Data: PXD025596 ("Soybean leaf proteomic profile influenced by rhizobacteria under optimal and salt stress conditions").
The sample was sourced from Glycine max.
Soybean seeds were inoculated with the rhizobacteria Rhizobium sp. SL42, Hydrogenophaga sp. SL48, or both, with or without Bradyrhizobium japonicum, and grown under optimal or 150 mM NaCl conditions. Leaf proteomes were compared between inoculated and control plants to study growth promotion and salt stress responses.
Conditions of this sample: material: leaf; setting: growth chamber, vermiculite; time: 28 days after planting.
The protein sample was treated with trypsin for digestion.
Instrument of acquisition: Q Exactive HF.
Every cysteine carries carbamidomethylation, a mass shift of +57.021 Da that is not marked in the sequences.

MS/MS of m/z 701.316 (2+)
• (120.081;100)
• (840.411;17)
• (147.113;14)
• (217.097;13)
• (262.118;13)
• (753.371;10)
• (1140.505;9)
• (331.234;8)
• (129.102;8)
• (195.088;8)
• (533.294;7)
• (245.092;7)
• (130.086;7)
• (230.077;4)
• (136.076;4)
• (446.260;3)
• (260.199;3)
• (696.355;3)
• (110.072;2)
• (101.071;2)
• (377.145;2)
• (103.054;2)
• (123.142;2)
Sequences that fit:
1) FNDGQSGYSDAIK, 99%
Theoretical neutral mass: 1400.6208 Da | Backbone bonds with an ion: 10 of 12 | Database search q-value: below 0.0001 | Source protein: Acidic endochitinase (LOC100810929, C6T8G2) | Residues: 284-296 | Observed mass: 1400.617 Da
Ions assigned: 147.113 -> y1, 260.199 -> y2, 331.234 -> y3, 446.260 -> y4, 533.294 -> y5, 696.355 -> y6, 753.371 -> y7, 840.411 -> y8, 1140.505 -> y11, 262.118 -> b2, 377.145 -> b3, 129.102 -> y1-H2O, 130.086 -> y1-NH3, 245.092 -> b2-NH3, 230.077 -> ND internal, 101.071 -> imm Q, 120.081 -> imm F, 136.076 -> imm Y